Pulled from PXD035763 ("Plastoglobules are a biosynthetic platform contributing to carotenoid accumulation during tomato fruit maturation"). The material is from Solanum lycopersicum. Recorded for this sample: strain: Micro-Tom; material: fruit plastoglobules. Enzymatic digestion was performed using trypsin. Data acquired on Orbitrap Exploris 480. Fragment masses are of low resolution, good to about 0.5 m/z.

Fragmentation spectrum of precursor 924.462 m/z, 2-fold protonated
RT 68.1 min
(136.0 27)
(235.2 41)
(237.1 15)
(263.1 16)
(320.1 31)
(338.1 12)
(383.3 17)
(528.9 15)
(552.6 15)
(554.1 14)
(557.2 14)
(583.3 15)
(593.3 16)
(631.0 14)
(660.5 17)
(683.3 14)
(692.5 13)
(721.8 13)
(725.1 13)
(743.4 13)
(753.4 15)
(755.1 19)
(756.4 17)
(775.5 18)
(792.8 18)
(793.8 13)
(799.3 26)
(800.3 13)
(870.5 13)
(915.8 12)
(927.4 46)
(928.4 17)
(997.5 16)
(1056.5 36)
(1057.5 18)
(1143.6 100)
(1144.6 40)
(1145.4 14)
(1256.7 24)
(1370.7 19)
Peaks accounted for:
| m/z | ion |
|---|---|
| 1143.6 | y11+ |
| 927.4 | y9+ |
| 235.2 | a2+ |
| 1144.6 | y11+ isotope |
| 1056.5 | y10+ |
| 320.1 | b3+ |
| 799.3 | y7+ |
| 1256.7 | y12+ |
| 1370.7 | y13+ |
| 1057.5 | y10+ isotope |
| 775.5 | b8-NH3+ |
| 383.3 | y3+ |
| 928.4 | y9+ isotope |
| 263.1 | b2+ |
| 583.3 | y5+ |
| 528.9 | y10++ |
| 800.3 | y7+ isotope |
| 870.5 | y8+ |
Proposed peptides:
1) YVGASNLSEGASESLHVK (confidence 0.99)
Molecular formula: C79H126N22O29
Calculated monoisotopic mass: 1846.9061 Da
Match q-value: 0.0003
Precursor neutral mass: 1846.909 Da
Order not fixed by the main ion series: Y1-V2, A4-S5, S12-E13, S14-L15, H16-K18